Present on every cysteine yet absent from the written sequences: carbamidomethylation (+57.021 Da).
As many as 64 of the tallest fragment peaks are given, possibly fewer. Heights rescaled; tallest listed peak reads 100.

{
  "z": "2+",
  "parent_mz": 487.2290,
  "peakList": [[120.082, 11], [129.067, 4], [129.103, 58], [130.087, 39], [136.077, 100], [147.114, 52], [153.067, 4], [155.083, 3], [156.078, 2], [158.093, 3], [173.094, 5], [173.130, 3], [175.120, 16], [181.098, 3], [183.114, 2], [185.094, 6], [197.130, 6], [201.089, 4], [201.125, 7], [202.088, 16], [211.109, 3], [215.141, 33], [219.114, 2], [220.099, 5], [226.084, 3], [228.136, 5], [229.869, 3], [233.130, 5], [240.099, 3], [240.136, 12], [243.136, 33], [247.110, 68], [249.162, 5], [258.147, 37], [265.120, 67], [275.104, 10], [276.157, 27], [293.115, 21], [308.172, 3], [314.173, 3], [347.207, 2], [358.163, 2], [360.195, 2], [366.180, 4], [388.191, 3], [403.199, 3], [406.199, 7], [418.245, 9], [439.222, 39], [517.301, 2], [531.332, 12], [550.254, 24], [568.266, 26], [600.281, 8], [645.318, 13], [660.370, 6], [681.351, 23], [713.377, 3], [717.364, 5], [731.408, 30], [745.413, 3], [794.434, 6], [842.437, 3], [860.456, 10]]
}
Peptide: EYLEYEK
Chance of being right: 0.98
Also possible: none
Elemental formula: C45H64N8O16; Theoretical neutral mass: 972.4440 Da; Mass error: -0.6 ppm; Bond coverage: 5 of 6; Order not fixed by the main ion series: E1-Y2
Matched peaks: 136.077 = imm Y | 265.120 = a2 | 129.103 = y1-H2O | 147.114 = y1 | 130.087 = y1-NH3 | 439.222 = y3 | 258.147 = y2-H2O | 215.141 = internal LE-CO | 243.136 = internal LE | 276.157 = y2 | 568.266 = y4 | 550.254 = y4-H2O | 681.351 = y5 | 293.115 = b2 | 275.104 = b2-H2O | 406.199 = b3 | 388.191 = b3-H2O

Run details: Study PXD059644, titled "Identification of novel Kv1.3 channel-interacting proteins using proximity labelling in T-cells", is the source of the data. Sampled organism(s): Homo sapiens. Proximity-labelling proteomics to find proteins interacting with the Kv1.3 potassium channel in Jurkat T cells. TurboID was fused to the N or C terminus of Kv1.3, or to a C-terminal fusion lacking the PDZ-binding motif, and stably expressed. Biotinylated proteins (streptavidin pull-down) and whole-cell proteomes were compared with untransduced control cells (n=3 per group). Recorded for this sample: strain: Jurkat clone E6-1; material: cells; medium: RPMI-1640 with 10% FBS. The sample was digested using trypsin. The instrument was Q Exactive. Peaks come from MaxQuant's processed lists, in which most multiply charged fragments are given as 1+.